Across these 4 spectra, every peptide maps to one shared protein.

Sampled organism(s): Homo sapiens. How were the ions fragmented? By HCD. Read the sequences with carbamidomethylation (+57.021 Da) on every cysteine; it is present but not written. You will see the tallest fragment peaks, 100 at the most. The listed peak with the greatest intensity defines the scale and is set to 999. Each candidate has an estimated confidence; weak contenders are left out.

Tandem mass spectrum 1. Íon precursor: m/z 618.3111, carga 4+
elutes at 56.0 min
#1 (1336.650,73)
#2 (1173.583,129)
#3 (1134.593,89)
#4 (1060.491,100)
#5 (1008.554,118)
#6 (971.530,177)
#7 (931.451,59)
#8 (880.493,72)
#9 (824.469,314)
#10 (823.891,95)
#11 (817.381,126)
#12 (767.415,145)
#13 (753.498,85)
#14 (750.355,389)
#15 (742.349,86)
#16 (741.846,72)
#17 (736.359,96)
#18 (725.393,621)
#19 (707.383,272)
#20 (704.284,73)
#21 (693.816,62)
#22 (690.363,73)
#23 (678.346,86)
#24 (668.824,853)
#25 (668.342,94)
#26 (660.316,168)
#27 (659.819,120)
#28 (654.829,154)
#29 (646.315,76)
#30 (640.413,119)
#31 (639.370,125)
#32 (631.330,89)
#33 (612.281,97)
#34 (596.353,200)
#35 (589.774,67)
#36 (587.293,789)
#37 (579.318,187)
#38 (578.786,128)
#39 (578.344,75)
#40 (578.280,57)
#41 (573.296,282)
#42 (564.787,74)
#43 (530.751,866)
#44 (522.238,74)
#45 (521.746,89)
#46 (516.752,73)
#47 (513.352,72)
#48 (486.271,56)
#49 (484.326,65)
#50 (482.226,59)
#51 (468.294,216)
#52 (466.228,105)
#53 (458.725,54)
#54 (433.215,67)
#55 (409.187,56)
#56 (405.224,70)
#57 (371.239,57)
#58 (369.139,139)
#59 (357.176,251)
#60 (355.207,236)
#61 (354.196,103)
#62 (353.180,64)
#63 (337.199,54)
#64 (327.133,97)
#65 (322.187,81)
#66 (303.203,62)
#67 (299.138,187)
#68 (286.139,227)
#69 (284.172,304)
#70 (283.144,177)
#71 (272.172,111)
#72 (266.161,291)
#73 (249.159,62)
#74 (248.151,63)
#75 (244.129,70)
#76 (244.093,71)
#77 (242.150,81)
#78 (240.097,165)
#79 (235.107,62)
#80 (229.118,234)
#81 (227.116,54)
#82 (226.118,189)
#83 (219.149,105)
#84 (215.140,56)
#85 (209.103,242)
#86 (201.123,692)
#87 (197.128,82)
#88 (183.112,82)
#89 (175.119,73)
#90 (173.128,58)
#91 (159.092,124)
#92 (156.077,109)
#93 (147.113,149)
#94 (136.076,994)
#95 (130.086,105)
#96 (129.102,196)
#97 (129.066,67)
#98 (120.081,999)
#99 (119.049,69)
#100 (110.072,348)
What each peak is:
147.113,y1 +K
284.172,y2 +H
355.207,y3 +A
468.294,y4 +L
596.353,y5 +Q
725.393,y6 +E
824.469,y7 +V
971.530,y8 +F
486.271,y8^2
1134.593,y9 +Y
244.129,b3 +GSV
631.330,b6 +LHH
931.451,b8 +WN
466.228,b8^2
1060.491,b9 +E
530.751,b9^2
1173.583,b10 +I
587.293,b10^2
1336.650,b11 +Y
668.824,b11^2
750.355,b12^2 +Y
823.891,b13^2 +F
129.102,y1-H2O
130.086,y1-NH3
266.161,y2-H2O
337.199,y3-H2O
707.383,y6-H2O
354.196,y6-H2O^2
226.118,b3-H2O
521.746,b9-H2O^2
522.238,b9-NH3^2
578.786,b10-NH3^2
659.819,b11-H2O^2
660.316,b11-NH3^2
741.846,b12-NH3^2
201.123,int VE-CO
209.103,int AH
229.118,int VE
242.150,int QL
244.093,int NE
299.138,int YY-CO
322.187,int LAH
327.133,int YY
357.176,int NEI
110.072,imm. H
120.081,imm. F
136.076,imm. Y
159.092,imm. W
742.349,b12-NH3^2 iso1
ID: GSVLHHWNEIYYFVEQLAHK (high, 99%)

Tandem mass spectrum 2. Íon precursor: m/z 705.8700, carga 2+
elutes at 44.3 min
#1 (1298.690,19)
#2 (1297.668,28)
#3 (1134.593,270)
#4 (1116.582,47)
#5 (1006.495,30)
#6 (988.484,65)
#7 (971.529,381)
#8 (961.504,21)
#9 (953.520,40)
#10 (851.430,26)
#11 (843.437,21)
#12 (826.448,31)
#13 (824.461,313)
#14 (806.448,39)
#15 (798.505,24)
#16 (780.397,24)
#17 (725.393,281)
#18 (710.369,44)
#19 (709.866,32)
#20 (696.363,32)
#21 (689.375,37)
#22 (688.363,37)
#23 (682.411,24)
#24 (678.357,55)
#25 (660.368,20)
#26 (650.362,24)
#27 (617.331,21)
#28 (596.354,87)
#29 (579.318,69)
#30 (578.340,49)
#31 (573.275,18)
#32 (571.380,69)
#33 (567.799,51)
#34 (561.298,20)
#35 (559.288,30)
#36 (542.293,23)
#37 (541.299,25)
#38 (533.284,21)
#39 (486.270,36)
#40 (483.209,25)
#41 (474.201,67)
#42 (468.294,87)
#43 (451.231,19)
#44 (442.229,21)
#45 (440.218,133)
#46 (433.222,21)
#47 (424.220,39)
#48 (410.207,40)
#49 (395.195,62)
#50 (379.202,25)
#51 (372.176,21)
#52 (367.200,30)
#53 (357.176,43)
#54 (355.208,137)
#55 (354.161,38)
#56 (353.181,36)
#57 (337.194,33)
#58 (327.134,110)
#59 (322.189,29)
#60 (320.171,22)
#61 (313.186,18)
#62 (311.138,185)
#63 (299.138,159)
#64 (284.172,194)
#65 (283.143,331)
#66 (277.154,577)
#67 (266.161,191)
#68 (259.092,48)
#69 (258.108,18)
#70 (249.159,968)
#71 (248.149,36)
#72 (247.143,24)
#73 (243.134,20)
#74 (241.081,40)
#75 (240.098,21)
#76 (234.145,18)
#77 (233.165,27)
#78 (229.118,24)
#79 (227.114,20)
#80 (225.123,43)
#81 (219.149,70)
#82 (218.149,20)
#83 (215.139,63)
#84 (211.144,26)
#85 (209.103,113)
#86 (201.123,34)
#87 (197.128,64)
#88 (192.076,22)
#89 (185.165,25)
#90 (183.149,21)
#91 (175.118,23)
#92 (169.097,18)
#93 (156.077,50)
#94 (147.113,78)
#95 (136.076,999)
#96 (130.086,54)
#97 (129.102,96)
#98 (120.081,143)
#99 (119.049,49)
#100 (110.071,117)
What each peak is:
147.113,y1 +K
284.172,y2 +H
355.208,y3 +A
468.294,y4 +L
596.354,y5 +Q
725.393,y6 +E
824.461,y7 +V
971.529,y8 +F
486.270,y8^2
1134.593,y9 +Y
567.799,y9^2
277.154,b2 +IY
440.218,b3 +Y
129.102,y1-H2O
130.086,y1-NH3
266.161,y2-H2O
579.318,y5-NH3
806.448,y7-H2O
953.520,y8-H2O
1116.582,y9-H2O
559.288,y9-NH3^2
249.159,a2
201.123,int VE-CO
209.103,int AH
219.149,int FV-CO
229.118,int VE
240.098,int EQ-H2O
247.143,int FV
258.108,int EQ
283.143,int YF-CO
299.138,int YY-CO
311.138,int YF
313.186,int QLA
322.189,int LAH
327.134,int YY
357.176,int VEQ
410.207,int YFV
442.229,int EQLA
474.201,int YYF
110.071,imm. H
120.081,imm. F
136.076,imm. Y
ID: IYYFVEQLAHK (high, 99%)

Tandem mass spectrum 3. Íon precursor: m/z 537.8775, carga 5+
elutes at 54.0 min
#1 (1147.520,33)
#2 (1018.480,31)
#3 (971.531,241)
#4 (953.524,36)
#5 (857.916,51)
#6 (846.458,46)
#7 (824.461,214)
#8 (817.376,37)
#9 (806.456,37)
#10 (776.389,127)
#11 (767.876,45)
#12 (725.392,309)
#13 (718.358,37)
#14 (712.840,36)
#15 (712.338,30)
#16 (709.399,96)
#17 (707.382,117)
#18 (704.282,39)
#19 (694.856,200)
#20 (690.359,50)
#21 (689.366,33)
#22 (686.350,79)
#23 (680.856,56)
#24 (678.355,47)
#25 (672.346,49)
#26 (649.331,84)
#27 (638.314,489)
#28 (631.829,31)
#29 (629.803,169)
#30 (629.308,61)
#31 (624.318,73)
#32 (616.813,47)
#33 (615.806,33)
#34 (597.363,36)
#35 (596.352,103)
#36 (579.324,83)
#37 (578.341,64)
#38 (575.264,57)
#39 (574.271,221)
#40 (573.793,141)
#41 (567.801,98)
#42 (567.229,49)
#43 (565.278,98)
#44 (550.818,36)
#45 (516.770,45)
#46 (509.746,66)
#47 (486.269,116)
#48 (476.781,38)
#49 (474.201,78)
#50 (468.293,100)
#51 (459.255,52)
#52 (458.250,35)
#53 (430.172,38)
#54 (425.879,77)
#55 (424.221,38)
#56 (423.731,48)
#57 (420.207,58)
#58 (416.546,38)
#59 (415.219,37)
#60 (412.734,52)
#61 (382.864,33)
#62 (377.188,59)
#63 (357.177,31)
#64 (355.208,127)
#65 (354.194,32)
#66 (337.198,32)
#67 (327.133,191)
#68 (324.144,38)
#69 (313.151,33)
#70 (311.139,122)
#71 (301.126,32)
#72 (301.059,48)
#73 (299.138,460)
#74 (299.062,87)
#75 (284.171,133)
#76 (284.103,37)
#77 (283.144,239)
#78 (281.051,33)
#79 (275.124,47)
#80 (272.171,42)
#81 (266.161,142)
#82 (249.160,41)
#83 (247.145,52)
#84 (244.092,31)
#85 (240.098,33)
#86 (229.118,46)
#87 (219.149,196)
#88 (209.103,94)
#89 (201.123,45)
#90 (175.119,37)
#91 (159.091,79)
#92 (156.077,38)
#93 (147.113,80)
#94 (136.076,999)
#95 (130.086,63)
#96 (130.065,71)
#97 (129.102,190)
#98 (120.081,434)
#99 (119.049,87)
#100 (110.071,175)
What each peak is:
147.113,y1 +K
284.171,y2 +H
355.208,y3 +A
468.293,y4 +L
596.352,y5 +Q
725.392,y6 +E
824.461,y7 +V
412.734,y7^2
971.531,y8 +F
486.269,y8^2
567.801,y9^2 +Y
649.331,y10^2 +Y
459.255,b5
709.399,b7 +LH
846.458,b8 +H
423.731,b8^2
516.770,b9^2 +W
573.793,b10^2 +N
382.864,b10^3
638.314,b11^2 +E
425.879,b11^3
694.856,b12^2 +I
776.389,b13^2 +Y
857.916,b14^2 +Y
129.102,y1-H2O
130.086,y1-NH3
266.161,y2-H2O
337.198,y3-H2O
579.324,y5-NH3
707.382,y6-H2O
354.194,y6-H2O^2
806.456,y7-H2O
953.524,y8-H2O
415.219,b8-NH3^2
565.278,b10-NH3^2
629.308,b11-H2O^2
629.803,b11-NH3^2
767.876,b13-NH3^2
201.123,int VE-CO
209.103,int AH
219.149,int FV-CO
229.118,int VE
244.092,int NE
247.145,int FV
275.124,int HH
283.144,int YF-CO
299.138,int YY-CO
311.139,int YF
324.144,int HW
327.133,int YY
357.177,int NEI
430.172,int WNE
474.201,int YYF
567.229,int HWNE
110.071,imm. H
120.081,imm. F
136.076,imm. Y
159.091,imm. W
ID: KSGSVLHHWNEIYYFVEQLAHK (high, 99%)

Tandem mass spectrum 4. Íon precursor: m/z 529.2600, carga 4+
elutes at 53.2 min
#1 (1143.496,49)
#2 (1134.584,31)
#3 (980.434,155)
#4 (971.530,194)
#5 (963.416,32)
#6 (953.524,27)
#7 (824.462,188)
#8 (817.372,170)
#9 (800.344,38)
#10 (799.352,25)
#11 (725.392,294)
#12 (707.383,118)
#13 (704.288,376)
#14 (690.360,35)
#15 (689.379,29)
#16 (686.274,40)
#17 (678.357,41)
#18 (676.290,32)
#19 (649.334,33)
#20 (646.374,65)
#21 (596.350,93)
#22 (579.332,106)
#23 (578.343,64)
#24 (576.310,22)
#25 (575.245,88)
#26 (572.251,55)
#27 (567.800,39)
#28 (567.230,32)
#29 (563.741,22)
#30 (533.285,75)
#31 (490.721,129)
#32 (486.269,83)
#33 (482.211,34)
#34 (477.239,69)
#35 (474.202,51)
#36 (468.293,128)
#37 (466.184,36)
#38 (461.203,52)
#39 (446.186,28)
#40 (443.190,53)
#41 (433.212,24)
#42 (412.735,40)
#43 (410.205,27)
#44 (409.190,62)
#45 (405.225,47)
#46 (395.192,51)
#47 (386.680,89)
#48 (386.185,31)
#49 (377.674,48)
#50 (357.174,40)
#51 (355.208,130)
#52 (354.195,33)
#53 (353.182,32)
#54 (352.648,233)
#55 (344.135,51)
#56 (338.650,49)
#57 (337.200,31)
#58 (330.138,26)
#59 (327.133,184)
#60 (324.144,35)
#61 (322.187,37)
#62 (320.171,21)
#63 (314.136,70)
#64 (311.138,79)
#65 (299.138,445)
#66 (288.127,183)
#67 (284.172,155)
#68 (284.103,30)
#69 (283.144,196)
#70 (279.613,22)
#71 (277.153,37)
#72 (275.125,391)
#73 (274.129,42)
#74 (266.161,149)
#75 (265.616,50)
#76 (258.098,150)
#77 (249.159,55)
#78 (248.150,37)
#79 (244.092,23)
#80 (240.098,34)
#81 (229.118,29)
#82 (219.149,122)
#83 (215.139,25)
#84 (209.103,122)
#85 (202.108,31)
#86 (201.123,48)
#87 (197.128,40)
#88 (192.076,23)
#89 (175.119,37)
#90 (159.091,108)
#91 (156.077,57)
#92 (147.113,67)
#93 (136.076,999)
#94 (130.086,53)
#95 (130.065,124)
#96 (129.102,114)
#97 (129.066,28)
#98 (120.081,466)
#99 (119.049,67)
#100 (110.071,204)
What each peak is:
147.113,y1 +K
284.172,y2 +H
355.208,y3 +A
468.293,y4 +L
596.350,y5 +Q
725.392,y6 +E
824.462,y7 +V
412.735,y7^2
971.530,y8 +F
486.269,y8^2
1134.584,y9 +Y
567.800,y9^2
649.334,y10^2 +Y
275.125,b2 +HH
461.203,b3 +W
575.245,b4 +N
288.127,b4^2
704.288,b5 +E
352.648,b5^2
817.372,b6 +I
409.190,b6^2
980.434,b7 +Y
490.721,b7^2
1143.496,b8 +Y
572.251,b8^2
129.102,y1-H2O
130.086,y1-NH3
266.161,y2-H2O
337.200,y3-H2O
707.383,y6-H2O
354.195,y6-H2O^2
953.524,y8-H2O
443.190,b3-H2O
279.613,b4-NH3^2
686.274,b5-H2O
344.135,b5-NH3^2
800.344,b6-NH3
963.416,b7-NH3
482.211,b7-NH3^2
563.741,b8-NH3^2
433.212,a3
676.290,a5
201.123,int VE-CO
209.103,int AH
229.118,int VE
244.092,int NE
249.159,int IY-CO
277.153,int IY
283.144,int YF-CO
299.138,int YY-CO
311.138,int YF
322.187,int LAH
324.144,int HW
327.133,int YY
357.174,int NEI
410.205,int YFV
474.202,int YYF
567.230,int HWNE
110.071,imm. H
120.081,imm. F
136.076,imm. Y
159.091,imm. W
ID: HHWNEIYYFVEQLAHK (high, 99%)

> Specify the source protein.
Anthrax toxin receptor 1 (ANTXR1, Q9H6X2).

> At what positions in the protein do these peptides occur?
KSGSVLHHWNEIYYFVEQLAHK (51-72), GSVLHHWNEIYYFVEQLAHK (53-72), HHWNEIYYFVEQLAHK (57-72), IYYFVEQLAHK (62-72).

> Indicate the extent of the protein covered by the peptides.
They cover 4% of the protein, 22 of its 564 residues.